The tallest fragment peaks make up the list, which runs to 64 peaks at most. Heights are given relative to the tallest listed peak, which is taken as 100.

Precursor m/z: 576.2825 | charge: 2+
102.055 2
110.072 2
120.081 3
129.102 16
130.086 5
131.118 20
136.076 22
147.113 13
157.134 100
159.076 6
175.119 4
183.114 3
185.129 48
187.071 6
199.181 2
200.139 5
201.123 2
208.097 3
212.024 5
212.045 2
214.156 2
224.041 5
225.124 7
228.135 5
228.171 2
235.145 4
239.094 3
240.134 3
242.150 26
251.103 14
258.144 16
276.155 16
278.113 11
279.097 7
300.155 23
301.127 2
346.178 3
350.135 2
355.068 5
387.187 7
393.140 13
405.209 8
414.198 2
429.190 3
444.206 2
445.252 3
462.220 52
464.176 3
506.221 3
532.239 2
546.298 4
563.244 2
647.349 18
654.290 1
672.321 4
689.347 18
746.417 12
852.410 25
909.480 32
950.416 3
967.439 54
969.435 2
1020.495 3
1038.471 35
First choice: LADYNIGEEK - near certain, 99%
Mods: none; Molecular formula: C50H78N12O19; Error: -0.1 ppm; Intensity explained: 73%; Backbone bonds with an ion: 7 of 9; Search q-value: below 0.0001; Observed mass: 1150.550 Da
What each peak is:
102.055 2 immonium E
110.072 2 unknown
120.081 3 unknown
129.102 16 y1-18
130.086 5 y1-17
131.118 20 unknown
136.076 22 immonium Y
147.113 13 y1
157.134 100 a2
159.076 6 int. AD-28
175.119 4 unknown
183.114 3 unknown
185.129 48 b2
187.071 6 int. AD
199.181 2 unknown
200.139 5 int. NI-28
201.123 2 unknown
208.097 3 unknown
212.024 5 unknown
212.045 2 unknown
214.156 2 unknown
224.041 5 unknown
225.124 7 unknown
228.135 5 int. NI
228.171 2 unknown
235.145 4 unknown
239.094 3 unknown
240.134 3 unknown
242.150 26 unknown
251.103 14 int. DY-28
258.144 16 y2-18
276.155 16 y2
278.113 11 int. YN
279.097 7 int. DY
300.155 23 b3
301.127 2 unknown
346.178 3 unknown
350.135 2 int. ADY
355.068 5 unknown
387.187 7 y3-18
393.140 13 int. DYN
405.209 8 unknown
414.198 2 int. NIGE
429.190 3 unknown
444.206 2 y4-18
445.252 3 unknown
462.220 52 y4
464.176 3 int. ADYN
506.221 3 int. DYNI
532.239 2 unknown
546.298 4 unknown
563.244 2 unknown
647.349 18 unknown
654.290 1 unknown
672.321 4 y6-17
689.347 18 y6
746.417 12 unknown
852.410 25 y7
909.480 32 unknown
950.416 3 y8-17
967.439 54 y8
969.435 2 unknown
1020.495 3 unknown
1038.471 35 y9

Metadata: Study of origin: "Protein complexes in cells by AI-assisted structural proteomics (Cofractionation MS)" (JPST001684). Material from Bacillus subtilis subsp. subtilis str. 168 was analysed. The sample: strain: 168. The enzyme used for digestion was trypsin. Which instrument? Q Exactive.